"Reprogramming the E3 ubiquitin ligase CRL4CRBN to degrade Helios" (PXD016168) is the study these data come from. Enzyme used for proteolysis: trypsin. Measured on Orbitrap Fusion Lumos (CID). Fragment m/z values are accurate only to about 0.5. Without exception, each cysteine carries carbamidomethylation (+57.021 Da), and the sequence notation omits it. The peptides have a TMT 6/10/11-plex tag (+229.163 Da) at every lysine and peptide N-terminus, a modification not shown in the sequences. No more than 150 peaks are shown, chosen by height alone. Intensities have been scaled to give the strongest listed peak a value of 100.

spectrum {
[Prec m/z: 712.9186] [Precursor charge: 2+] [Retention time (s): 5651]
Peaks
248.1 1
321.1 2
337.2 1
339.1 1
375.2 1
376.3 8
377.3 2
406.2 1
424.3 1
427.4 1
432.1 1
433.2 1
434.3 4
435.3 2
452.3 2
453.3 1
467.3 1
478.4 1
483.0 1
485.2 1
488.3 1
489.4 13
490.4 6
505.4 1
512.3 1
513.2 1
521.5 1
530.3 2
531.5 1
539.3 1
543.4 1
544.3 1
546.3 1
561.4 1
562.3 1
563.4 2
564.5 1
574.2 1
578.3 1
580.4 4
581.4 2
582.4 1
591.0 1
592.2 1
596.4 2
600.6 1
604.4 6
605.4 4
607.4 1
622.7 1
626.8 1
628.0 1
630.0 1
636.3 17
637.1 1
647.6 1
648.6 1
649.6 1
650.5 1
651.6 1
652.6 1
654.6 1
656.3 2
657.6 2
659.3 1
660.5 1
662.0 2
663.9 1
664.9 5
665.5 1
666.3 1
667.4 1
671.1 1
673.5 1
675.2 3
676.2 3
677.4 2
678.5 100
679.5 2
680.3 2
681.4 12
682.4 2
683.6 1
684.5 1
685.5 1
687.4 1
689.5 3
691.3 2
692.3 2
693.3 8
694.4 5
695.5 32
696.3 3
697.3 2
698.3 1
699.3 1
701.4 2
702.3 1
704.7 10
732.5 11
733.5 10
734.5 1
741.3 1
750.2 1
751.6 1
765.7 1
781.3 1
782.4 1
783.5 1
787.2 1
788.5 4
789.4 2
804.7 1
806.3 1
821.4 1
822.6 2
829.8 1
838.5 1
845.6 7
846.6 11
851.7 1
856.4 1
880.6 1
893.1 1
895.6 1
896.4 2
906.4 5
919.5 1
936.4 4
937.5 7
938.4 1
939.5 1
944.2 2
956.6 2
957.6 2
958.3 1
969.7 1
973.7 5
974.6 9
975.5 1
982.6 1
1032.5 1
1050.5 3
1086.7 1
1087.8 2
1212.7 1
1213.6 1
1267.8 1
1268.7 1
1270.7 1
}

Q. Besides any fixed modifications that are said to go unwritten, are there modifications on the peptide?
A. Yes, this peptide carries oxidation on M1.

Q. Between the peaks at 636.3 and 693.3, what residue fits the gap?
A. The step is 57.0; glycine (G) has residue mass 57.0 and matches it.

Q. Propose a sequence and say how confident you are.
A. M[+15.9949]LNQGFLK
Reliability: confident, 99%

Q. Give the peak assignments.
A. y1 = 376.3; y2 = 489.4; b3 = 604.4; y3 = 636.3; y4 = 693.3; b4 = 732.5; b6 = 936.4

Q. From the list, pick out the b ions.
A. b3, b4 and b6.

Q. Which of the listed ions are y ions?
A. y1, y2, y3 and y4.

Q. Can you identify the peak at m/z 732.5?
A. What appears at m/z 732.5 is b4, namely the first 4 residues (MLNQ), charge 1+.

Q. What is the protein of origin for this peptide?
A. F-box only protein 28 (FBXO28, Q9NVF7), residues 101 to 108.